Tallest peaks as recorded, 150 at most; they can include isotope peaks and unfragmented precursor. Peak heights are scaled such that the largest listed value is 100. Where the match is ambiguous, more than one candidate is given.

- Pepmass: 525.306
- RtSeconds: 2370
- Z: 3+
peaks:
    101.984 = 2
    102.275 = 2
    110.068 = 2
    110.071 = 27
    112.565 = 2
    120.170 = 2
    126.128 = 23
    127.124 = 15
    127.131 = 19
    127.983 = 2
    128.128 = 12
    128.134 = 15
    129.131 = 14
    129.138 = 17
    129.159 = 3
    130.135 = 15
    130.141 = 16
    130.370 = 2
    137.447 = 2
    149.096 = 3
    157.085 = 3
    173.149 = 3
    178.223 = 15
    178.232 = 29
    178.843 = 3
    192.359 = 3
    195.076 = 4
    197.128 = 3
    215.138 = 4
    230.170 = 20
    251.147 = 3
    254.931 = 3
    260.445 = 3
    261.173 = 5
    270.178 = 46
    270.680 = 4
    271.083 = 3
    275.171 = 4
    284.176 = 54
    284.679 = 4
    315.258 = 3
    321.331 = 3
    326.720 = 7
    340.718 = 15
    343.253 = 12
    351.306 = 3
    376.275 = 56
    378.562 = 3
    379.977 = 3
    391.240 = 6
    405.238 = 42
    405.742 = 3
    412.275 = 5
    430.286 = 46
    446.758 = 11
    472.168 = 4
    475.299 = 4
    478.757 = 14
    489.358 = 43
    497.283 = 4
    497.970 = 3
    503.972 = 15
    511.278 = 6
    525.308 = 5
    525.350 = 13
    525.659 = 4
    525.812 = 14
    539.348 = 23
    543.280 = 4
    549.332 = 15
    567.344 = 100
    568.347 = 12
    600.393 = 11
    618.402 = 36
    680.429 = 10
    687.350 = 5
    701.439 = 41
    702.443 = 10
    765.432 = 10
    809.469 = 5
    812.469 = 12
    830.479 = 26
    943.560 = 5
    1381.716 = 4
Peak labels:
376.275 y1 +K(+229.16)
489.358 y2 +L
618.402 y3 +E
765.432 y4 +M(+15.99)
343.253 b1 +(+229.16)-I
430.286 b2 +S
567.344 b3 +H
284.176 b3++
680.429 b4 +L
340.718 b4++
809.469 b5 +E
405.238 b5++
478.757 b6++ +M(+15.99)
543.280 b7++ +E
600.393 y3-H2O
701.439 y4-CH4SO
830.479 y5-CH4SO
943.560 y6-CH4SO
412.275 b2-H2O
549.332 b3-H2O
275.171 b3-H2O++
315.258 a1
539.348 a3
503.972 p-CH4SO+++
525.308 p+++
110.071 immonium H
230.170 tag ion
126.128 tag reporter
127.124 tag reporter
127.131 tag reporter
128.128 tag reporter
128.134 tag reporter
129.131 tag reporter
129.138 tag reporter
130.135 tag reporter
130.141 tag reporter
284.679 b3++ M+1
405.742 b5++ M+1
568.347 b3 M+1
702.443 y4-CH4SO M+1
Assignment: (+229.16)-ISHLEM(+15.99)ELK(+229.16)
Probability correct: 99%
Modifications: a TMT 6/10/11-plex tag on the N-terminus, oxidation on M6 and a TMT 6/10/11-plex tag on K9
Formula: C64[13C]8H122N14[15N]2O20S
Calculated monoisotopic mass: 1572.8951 Da
Cleavages seen: 8 of 8
Neutral mass: 1572.896 Da
Order taken from the database: none

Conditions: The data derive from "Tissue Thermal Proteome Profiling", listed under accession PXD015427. The sample was taken from Rattus norvegicus. Protein digestion was performed with trypsin. Data were collected with HCD fragmentation on Q Exactive.